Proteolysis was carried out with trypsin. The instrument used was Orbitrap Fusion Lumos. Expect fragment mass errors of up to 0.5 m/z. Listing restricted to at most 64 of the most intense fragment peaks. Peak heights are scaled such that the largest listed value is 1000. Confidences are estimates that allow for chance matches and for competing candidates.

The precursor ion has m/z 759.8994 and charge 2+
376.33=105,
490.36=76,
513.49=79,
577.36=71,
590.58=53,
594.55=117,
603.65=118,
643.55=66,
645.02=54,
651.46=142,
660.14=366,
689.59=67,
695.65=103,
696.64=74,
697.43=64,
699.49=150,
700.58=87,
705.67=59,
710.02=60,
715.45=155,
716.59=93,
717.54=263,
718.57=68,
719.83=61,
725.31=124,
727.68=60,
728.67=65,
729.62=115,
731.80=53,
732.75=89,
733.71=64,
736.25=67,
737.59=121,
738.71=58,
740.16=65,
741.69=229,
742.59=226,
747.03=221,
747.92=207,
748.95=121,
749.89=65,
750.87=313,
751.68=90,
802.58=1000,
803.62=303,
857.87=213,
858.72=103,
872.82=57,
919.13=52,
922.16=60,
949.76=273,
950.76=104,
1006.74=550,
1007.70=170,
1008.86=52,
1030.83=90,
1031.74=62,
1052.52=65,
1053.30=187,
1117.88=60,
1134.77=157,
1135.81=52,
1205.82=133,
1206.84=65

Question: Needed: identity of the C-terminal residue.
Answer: Arginine, symbol R.

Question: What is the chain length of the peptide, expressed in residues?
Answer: 14 amino acid residues.

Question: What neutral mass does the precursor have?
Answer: A neutral mass of 1517.784 Da follows from (m/z − 1.00728) × 2.

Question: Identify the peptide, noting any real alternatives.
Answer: {"TVIAQGFPDSQTVR": "firm"}

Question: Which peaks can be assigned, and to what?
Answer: 513.49 b5, 590.58 y5, 603.65 y11++, 660.14 y12++, 689.59 a7, 699.49 b7-H2O, 705.67 y6, 717.54 b7, 718.57 b7 isotope, 750.87 parent-H2O++, 802.58 y7, 803.62 y7 isotope, 949.76 y8, 950.76 y8 isotope, 1006.74 y9, 1007.70 y9 isotope, 1134.77 y10, 1135.81 y10 isotope, 1205.82 y11, 1206.84 y11 isotope

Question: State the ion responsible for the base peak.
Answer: m/z 802.58 represents y7, namely the last 7 residues (PDSQTVR), charge 1+.

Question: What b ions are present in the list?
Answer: b5 and b7.